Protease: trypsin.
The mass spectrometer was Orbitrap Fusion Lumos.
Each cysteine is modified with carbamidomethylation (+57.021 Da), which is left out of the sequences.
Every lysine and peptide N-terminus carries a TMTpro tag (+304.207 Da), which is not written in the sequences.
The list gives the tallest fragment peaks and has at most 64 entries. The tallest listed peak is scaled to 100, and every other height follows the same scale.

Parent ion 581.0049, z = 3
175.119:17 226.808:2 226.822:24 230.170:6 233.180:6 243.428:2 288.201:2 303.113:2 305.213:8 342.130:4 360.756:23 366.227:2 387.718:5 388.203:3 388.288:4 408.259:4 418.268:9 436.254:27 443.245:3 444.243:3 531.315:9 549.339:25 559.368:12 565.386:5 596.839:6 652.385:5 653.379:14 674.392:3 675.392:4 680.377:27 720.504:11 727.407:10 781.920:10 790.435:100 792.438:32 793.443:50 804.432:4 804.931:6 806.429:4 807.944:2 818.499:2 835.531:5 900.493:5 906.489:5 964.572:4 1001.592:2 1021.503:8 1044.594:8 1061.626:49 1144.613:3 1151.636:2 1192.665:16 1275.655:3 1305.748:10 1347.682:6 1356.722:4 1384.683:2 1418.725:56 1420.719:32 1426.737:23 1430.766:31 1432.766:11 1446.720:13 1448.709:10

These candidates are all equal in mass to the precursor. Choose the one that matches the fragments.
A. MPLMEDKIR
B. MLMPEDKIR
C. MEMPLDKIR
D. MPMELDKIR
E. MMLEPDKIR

MLMPEDKIR, choice B. Matched b and y ions per candidate: 13 for A, 18 for B, 12 for C, 12 for D and 15 for E.

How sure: secure
Annotated peaks: 175.119: y1; 288.201: y2; 305.213: cleaved tag; 342.130: int PED; 360.756: y3(2+); 408.259: a1; 418.268: y4(2+); 436.254: b1; 531.315: y6(2+); 549.339: b2; 596.839: y7(2+); 652.385: a3; 653.379: y8(2+); 680.377: b3; 720.504: y3; 727.407: b7(2+); 818.499: y4-NH3; 835.531: y4; 964.572: y5; 1021.503: b6; 1044.594: y6-NH3; 1061.626: y6; 1192.665: y7; 1305.748: y8